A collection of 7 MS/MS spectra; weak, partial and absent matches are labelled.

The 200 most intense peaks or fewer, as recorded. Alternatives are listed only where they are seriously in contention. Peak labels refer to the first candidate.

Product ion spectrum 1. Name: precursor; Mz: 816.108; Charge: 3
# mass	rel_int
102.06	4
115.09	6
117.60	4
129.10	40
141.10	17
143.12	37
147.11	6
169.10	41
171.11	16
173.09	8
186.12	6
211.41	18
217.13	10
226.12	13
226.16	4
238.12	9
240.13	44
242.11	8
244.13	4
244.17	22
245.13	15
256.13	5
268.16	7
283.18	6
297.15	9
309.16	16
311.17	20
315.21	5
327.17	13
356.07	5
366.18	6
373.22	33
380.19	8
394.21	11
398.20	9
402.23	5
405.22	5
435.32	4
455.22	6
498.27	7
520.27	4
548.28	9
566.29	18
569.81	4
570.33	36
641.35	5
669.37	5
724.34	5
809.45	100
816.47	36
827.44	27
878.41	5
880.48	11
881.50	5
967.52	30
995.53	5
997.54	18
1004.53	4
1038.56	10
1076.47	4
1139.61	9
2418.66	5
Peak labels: y_1 +K = 147.11, y_2 +P = 244.17, y_3 +A = 315.21, y_4 +S = 402.23, y_6 +PA = 570.33, y_7 +A = 641.35, y_9 +PA = 809.45, y_9++ = 405.22, y_10 +A = 880.48, y_11 +S = 967.52, y_12 +A = 1038.56, y_13 +T = 1139.61, b_2 +AV = 171.11, b_3 +P = 268.16, b_11 = 997.54, y_1-H2O = 129.10, y_2-H2O = 226.16, a_2 = 143.12, int. PAG = 226.12, int. SAP-H2O = 238.12, int. APA = 240.13, int. AAT = 244.13, int. SAP = 256.13, int. PAGA = 297.15, int. APAA = 311.17, int. ASAP = 327.17, int. PFK = 373.22, int. PAGASA = 455.22
Best match: AVPFKPAGASAPAAATASAPAAPASAPK - 0.99
Intensity explained: 60% | Taxon: Cupriavidus necator | Measured neutral mass: 2445.302 Da | Order not fixed by the main ion series: A1-V2, F4-A11, P12-A15, P20-A21, P23-A24

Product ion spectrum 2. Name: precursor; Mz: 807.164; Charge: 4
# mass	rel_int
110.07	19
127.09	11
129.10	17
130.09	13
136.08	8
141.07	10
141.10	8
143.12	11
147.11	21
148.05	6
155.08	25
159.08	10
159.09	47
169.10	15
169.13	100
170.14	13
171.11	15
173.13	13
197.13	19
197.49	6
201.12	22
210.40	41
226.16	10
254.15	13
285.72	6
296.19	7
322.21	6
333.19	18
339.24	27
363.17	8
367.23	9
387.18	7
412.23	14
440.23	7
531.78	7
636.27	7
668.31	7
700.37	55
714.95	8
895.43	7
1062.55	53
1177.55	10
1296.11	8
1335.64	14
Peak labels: y_1 +K = 147.11, y_2 +W = 333.19, y_6 = 700.37, y_10 = 1062.55, y_10++ = 531.78, y_13 +GTD = 1335.64, b_2 +LG = 171.11, b_4 +PV = 367.23, y_1-H2O = 129.10, y_1-NH3 = 130.09, a_2 = 143.12, a_4 = 339.24, int. GPV = 254.15, int. GPVW = 440.23, Imm-H = 110.07, Imm-W = 159.09
Best match: LGPVWATSHLGDETISLIGTDPAGHPAQAWK - 0.60; alternatively anything else - 0.40
Measured neutral mass: 3224.627 Da

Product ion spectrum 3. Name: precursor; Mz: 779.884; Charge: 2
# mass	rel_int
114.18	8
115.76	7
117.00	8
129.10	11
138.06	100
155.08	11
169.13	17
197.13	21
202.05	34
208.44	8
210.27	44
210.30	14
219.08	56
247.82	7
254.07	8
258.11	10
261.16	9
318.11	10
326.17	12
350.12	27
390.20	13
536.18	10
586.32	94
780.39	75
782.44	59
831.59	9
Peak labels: y_3 +GGK = 261.16, y_4 +E = 390.20, y_6 +PV = 586.32, y_8 +PV = 782.44, b_2 +AM(ox) = 219.08, b_3 +M = 350.12, b_5 +AD = 536.18, y_1-H2O = 129.10, b_2-CH4SO = 155.08, int. VP-CO = 169.13, int. VP = 197.13, int. ADA = 258.11, int. MAD = 318.11, int. PVE = 326.17
Best match: AM(ox)MADAAVPVPVEGGK - 0.90
Intensity explained: 53% | Taxon: Cupriavidus necator | Measured neutral mass: 1557.753 Da | Order not fixed by the main ion series: A1-M2, A4-D5, A6-V8, P9-V10, P11-V12, G14-K16

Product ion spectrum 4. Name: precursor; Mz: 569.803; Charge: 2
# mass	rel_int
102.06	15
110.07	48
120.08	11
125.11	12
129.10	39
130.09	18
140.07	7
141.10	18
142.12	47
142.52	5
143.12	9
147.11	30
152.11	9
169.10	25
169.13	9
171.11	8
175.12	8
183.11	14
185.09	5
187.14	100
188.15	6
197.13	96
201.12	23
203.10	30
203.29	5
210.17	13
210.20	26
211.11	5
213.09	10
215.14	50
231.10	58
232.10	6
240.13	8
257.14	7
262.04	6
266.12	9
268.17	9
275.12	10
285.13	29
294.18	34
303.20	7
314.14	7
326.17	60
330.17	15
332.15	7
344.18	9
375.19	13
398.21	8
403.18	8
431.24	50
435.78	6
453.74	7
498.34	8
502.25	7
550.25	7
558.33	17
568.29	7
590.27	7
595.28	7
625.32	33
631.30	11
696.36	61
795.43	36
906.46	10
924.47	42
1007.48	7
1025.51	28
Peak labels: y_1 +K = 147.11, y_2 +F = 294.18, y_3 +H = 431.24, y_5 +GH = 625.32, y_6 +A = 696.36, y_7 +V = 795.43, y_7++ = 398.21, y_8 +E = 924.47, y_9 +T = 1025.51, b_2 +IT = 215.14, b_3 +E = 344.18, y_1-H2O = 129.10, y_1-NH3 = 130.09, y_8-H2O = 906.46, y_8-H2O++ = 453.74, b_2-H2O = 197.13, b_3-H2O = 326.17, a_2 = 187.14, int. VA-CO = 143.12, int. VA = 171.11, int. TE-CO = 203.10, int. TE-H2O = 213.09, int. TE = 231.10, int. HF-CO = 257.14, int. AGH = 266.12, int. HH = 275.12, int. HF = 285.13, int. TEV = 330.17, int. GHH = 332.15, int. AGHH = 403.18, Imm-E = 102.06, Imm-H = 110.07, Imm-F = 120.08, a_2 isotope = 188.15
Best match: ITEVAGHHFK - 0.99
Intensity explained: 73% | Taxon: Cupriavidus necator | Measured neutral mass: 1137.591 Da | Order not fixed by the main ion series: G6-H7

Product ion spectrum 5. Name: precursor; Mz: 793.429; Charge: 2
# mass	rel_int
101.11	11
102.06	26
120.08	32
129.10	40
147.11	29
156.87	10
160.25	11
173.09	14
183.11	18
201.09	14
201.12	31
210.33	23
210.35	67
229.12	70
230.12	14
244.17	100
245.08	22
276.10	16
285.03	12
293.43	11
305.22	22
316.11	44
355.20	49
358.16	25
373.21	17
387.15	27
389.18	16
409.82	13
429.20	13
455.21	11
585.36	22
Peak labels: y_1 +K = 147.11, y_2 +P = 244.17, y_3 +E = 373.21, y_5 +LV = 585.36, b_2 +LD = 229.12, b_3 +E = 358.16, b_4 +A = 429.20, y_1-H2O = 129.10, y_3-H2O = 355.20, a_2 = 201.12, int. EA-CO = 173.09, int. EA = 201.09, int. DE = 245.08, int. M(ox)Q = 276.10, int. DEA = 316.11, int. DEAA = 387.15, int. LM(ox)Q = 389.18, Imm-K = 101.11, Imm-E = 102.06
Best match: LDEAALM(ox)QILVEPK - 0.99
Intensity explained: 70% | Taxon: Cupriavidus necator | Measured neutral mass: 1584.843 Da | Order not fixed by the main ion series: L1-D2, A5-I9, L10-V11

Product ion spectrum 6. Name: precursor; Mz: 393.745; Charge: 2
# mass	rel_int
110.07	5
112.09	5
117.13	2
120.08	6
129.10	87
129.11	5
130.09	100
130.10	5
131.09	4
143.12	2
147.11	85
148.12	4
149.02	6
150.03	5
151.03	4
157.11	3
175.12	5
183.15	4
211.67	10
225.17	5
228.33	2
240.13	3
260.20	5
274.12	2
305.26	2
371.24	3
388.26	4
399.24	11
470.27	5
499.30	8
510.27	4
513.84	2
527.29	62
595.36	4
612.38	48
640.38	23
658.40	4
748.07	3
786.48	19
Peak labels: y_1 +K = 147.11, y_2 +L = 260.20, y_4 +AG = 388.26, b_3 +RIE = 399.24, b_4 +A = 470.27, b_5 +G = 527.29, b_6 +L = 640.38, y_1-H2O = 129.10, y_1-NH3 = 130.09, b_5-NH3 = 510.27, a_1 = 129.11, a_3 = 371.24, a_5 = 499.30, a_6 = 612.38, prec = 786.48, Imm-R-NH3 = 112.09, y_1-H2O isotope = 130.10, y_1-NH3 isotope = 131.09, y_1 isotope = 148.12
Best match: RIEAGLK - 0.98
Intensity explained: 86% | Measured neutral mass: 785.475 Da | Order not fixed by the main ion series: R1-E3

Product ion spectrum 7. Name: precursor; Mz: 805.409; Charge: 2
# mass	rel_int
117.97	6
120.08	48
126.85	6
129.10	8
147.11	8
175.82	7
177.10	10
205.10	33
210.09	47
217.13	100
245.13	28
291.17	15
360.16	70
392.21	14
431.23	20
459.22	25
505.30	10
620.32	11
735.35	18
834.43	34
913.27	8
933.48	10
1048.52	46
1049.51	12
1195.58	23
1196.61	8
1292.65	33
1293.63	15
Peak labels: y_1 +K = 147.11, y_3 +GS = 291.17, y_4 +T = 392.21, y_5 +L = 505.30, y_6 +D = 620.32, y_7 +D = 735.35, y_8 +V = 834.43, y_9 +V = 933.48, y_10 +D = 1048.52, y_11 +F = 1195.58, y_12 +P = 1292.65, b_2 +FG = 205.10, y_1-H2O = 129.10, a_2 = 177.10, int. PF-CO = 217.13, int. PF = 245.13, int. PFD = 360.16, int. PFDV = 459.22, Imm-F = 120.08
Best match: FGIPFDVVDDLTGSK - 0.99
Intensity explained: 81% | Taxon: Cupriavidus necator | Measured neutral mass: 1608.803 Da | Order not fixed by the main ion series: F1-G2, G13-S14

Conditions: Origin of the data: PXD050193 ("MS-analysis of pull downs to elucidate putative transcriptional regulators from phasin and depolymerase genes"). Biological source: Cupriavidus necator H16. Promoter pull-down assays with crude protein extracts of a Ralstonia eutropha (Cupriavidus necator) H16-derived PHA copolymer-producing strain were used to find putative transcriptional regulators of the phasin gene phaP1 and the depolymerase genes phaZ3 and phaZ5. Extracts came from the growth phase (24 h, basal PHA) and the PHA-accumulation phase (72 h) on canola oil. Proteolytic enzyme: trypsin. Instrument used: Q Exactive HF. Fragment peaks have been charge-reduced to 1+ wherever their charge could be determined.